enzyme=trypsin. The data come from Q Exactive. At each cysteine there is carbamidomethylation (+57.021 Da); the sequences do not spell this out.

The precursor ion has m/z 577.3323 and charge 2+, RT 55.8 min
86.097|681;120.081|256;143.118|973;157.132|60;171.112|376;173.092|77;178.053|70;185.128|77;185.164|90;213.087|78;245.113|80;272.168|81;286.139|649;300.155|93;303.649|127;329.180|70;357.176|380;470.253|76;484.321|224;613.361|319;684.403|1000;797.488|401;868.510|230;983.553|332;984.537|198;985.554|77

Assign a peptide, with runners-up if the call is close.
GIDAIAEVIRP, secure

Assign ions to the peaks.
y2 272.17, y4 484.32, y5 613.36, y6 684.40, y7 797.49, y8 868.51, y9 983.55, b2 171.11, b3 286.14, b4 357.18, b5 470.25, a2 143.12, a4 329.18, int. AI-CO 157.13, int. AI 185.13, int. IDA 300.16, imm(L/I) 86.10